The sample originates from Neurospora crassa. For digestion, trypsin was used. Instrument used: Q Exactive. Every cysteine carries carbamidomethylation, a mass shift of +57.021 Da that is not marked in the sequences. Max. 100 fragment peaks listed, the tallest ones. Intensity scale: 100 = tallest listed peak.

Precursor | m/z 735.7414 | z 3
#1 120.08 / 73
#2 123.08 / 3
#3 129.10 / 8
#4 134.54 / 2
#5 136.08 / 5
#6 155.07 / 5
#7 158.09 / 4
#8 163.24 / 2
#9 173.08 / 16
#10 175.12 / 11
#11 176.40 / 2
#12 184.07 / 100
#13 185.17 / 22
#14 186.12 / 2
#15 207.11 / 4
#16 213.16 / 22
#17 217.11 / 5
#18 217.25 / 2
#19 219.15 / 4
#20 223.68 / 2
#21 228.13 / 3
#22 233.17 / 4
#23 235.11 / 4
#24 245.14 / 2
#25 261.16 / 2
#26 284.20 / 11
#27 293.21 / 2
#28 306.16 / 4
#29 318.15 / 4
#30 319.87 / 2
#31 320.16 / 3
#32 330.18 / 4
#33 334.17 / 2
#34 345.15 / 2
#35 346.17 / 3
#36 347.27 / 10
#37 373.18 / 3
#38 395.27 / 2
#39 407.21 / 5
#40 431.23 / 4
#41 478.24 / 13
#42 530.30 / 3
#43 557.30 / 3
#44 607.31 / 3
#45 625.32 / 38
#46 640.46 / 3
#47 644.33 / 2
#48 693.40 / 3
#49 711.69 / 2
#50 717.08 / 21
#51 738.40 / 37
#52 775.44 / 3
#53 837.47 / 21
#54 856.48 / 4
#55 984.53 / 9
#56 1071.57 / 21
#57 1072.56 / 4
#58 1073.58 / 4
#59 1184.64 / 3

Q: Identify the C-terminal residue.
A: R, that is, arginine.

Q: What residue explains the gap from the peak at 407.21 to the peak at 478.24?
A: With a residue mass of 71.04, alanine (A) matches the gap of 71.03.

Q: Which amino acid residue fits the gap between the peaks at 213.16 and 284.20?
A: The difference is 71.04, which corresponds to alanine (A), residue mass 71.04.

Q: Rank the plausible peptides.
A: VLAYTVAGVFLSFVIFATMR
Confidence: 99%

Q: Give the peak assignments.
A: immonium F at 120.08, immonium Y at 136.08, y1-NH3 at 158.09, y1 at 175.12, a2 at 185.17, internal-AY-CO at 207.11, b2 at 213.16, internal-VAG at 228.13, internal-FL-CO at 233.17, internal-AY at 235.11, internal-FL at 261.16, b3 at 284.20, y2 at 306.16, internal-FAT at 320.16, internal-SFV at 334.17, y3 at 407.21, y4 at 478.24, b5-H2O at 530.30, y5 at 625.32, y6 at 738.40, b8 at 775.44, y7 at 837.47, y8 at 984.53, y9 at 1071.57, y10 at 1184.64